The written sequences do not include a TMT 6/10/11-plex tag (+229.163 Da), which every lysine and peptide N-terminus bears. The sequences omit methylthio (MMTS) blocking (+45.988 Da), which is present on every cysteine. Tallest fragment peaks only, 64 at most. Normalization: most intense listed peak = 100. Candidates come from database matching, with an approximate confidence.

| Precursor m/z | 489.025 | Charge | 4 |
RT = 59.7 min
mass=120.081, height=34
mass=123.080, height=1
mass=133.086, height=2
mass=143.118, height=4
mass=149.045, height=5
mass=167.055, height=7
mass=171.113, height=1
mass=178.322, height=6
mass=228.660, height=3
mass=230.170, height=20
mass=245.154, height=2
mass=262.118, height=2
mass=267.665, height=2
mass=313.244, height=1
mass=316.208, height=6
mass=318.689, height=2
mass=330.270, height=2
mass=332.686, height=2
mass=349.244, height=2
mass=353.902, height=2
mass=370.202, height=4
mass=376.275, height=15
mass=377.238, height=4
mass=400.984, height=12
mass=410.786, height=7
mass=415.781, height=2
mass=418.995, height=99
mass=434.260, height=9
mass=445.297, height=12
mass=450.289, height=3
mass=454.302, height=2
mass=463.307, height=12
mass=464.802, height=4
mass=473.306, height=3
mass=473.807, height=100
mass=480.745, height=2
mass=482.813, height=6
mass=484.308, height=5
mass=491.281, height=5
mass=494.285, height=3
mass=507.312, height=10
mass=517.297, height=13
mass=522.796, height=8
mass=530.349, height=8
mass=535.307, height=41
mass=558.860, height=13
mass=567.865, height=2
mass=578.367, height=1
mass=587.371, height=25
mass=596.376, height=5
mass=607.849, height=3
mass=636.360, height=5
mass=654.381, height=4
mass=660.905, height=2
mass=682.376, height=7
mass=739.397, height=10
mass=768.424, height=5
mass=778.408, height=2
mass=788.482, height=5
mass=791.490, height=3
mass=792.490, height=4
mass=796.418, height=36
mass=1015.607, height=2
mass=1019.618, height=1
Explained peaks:
- 376.28: y1
- 463.31: y2
- 410.79: y3(2+)
- 494.29: y4(2+)
- 522.80: y5(2+)
- 607.85: y7(2+)
- 636.36: y8(2+)
- 377.24: b1
- 434.26: b2
- 535.31: b3
- 682.38: b4
- 739.40: b5
- 796.42: b6
- 445.30: y2-H2O
- 473.81: y5-H3PO4(2+)
- 530.35: y6-H3PO4(2+)
- 558.86: y7-H3PO4(2+)
- 587.37: y8-H3PO4(2+)
- 660.91: y9-H3PO4(2+)
- 517.30: b3-H2O
- 778.41: b6-H2O
- 349.24: a1
- 507.31: a3
- 654.38: a4
- 768.42: a6
- 143.12: internal GL-CO
- 171.11: internal GL
- 262.12: internal FGG
- 120.08: immonium F
- 230.17: tag ion
Sequence: FGTFGGLGS[Phospho]KSK
Confidence: high, 99%
Alternative assignments: none in contention
PTMs: phosphorylation on S9
Elemental formula: C78[13C]12H145N17[15N]3O25P
Calculated monoisotopic mass: 1952.0741 Da
Explained intensity: 67%
Bond coverage: 11 of 11
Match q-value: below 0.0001
Protein match: AHNAK nucleoprotein (Ahnak, E9Q616)
Order taken from the database: none

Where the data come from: The sample is from Mus musculus. Sample conditions: strain: C57BL/6J; material: quadriceps muscle; extract: TiO2 phosphopeptide enrichment (acetyl-lysine flow-through); sex: female; mixed groups: young, aged, aged + Corylin, pooled reference. Proteins were proteolysed with trypsin. Spectra from Orbitrap Fusion Lumos.